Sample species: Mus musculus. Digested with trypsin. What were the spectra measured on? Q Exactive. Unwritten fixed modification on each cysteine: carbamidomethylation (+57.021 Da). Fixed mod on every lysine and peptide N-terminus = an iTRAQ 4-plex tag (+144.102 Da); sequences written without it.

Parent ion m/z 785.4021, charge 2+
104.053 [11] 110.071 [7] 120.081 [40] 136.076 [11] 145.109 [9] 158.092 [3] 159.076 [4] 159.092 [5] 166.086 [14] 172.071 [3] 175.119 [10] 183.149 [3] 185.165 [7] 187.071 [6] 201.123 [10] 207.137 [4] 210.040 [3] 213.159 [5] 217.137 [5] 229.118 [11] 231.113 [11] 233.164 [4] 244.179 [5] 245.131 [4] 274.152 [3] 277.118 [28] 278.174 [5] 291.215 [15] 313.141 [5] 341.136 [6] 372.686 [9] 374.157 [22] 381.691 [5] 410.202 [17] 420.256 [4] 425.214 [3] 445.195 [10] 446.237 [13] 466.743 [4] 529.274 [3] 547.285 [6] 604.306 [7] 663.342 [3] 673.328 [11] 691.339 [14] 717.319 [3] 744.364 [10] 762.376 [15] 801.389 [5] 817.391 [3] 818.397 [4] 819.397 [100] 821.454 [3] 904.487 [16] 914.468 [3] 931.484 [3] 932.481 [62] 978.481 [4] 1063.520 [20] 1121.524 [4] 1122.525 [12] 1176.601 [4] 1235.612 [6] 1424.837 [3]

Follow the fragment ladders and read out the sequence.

The precursor's neutral mass is 1568.790 Da, given m/z 785.4021 and charge 2+.

b ladder (N-terminus first), start = proton (1.007):
b1 244.179: +243.172 = V with the terminal +144.10
b3 446.237: +202.058 = a gap that may be A + M, or D + S (this step gives no order)
b4 547.285: +101.048 = T
b5 604.306: +57.021 = G
b6 691.339: +87.033 = S
b7 762.376: +71.037 = A
b8 819.397: +57.021 = G
b9 932.481: +113.084 = L/I
b10 1063.520: +131.039 = M
b11 1176.601: +113.081 = L/I
The gap from the last b ion to the whole peptide (MH+, less water) is 375.19, which corresponds to an unassigned stretch

Reading, N- to C-terminus: V[202.058]TGSAGLML[375.19] (unresolved stretches are given as masses). Read L as L or I.

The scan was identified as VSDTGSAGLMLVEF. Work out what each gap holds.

Gap 202.058 -> SD (202.059)
Gap 375.19 -> VEF (375.179)
Its calculated mass is 1568.788 Da, and the precursor gives 1568.790.

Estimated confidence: 99%
Ion assignments:
104.05  imm. M
120.08  imm. F
145.11  cleaved tag
159.08  internal-TG
166.09  y1
185.17  internal-LV-CO
201.12  internal-VE-CO
213.16  internal-LV
217.14  internal-LM-CO
229.12  internal-VE
244.18  b1
245.13  internal-LM
277.12  y2-H2O
446.24  b3
529.27  b4-H2O
547.29  b4
604.31  b5
663.34  a6
673.33  b6-H2O
691.34  b6
744.36  b7-H2O
762.38  b7
801.39  b8-H2O
819.40  b8
904.49  a9
914.47  b9-H2O
932.48  b9
1063.52  b10
1176.60  b11